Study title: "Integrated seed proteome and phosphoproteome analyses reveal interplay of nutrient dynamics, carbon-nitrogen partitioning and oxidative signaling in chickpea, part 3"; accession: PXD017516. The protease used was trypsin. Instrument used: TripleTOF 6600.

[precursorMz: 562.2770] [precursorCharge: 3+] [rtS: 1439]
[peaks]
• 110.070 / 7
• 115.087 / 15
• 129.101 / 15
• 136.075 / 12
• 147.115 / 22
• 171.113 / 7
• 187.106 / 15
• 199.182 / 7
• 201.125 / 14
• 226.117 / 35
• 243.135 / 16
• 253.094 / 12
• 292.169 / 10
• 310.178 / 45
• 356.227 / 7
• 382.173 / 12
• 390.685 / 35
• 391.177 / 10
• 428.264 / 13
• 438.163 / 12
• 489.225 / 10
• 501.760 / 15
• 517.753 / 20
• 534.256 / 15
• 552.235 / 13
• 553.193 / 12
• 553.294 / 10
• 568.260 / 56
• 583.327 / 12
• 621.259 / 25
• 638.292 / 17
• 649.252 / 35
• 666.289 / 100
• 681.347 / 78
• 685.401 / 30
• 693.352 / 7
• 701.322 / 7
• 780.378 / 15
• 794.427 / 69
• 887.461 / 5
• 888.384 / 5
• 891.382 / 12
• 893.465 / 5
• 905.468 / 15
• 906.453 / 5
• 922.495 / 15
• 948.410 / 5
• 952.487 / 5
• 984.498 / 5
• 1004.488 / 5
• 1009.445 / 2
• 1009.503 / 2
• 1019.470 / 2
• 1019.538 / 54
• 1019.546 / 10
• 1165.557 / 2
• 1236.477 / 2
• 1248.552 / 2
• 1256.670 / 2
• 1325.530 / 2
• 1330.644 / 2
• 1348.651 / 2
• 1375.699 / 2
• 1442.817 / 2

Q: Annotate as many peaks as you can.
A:
  147.12 y1 +K
  310.18 y2 +Y
  568.26 y4 +EE
  681.35 y5 +I
  794.43 y6 +L
  922.50 y7 +Q
  1019.54 y8 +P
  552.24 b5
  666.29 b6 +N
  382.17 b7++ +P
  891.38 b8 +Q
  1004.49 b9 +L
  129.10 y1-H2O
  905.47 y7-NH3
  501.76 y8-NH3++
  649.25 b6-NH3
  201.13 a2
  638.29 a6
  226.12 PQ internal
  243.14 IE internal
  253.09 DH internal
  110.07 Imm-H
  136.08 Imm-Y

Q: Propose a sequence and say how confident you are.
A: IDHDANPQLIEEYK, very strong, 99%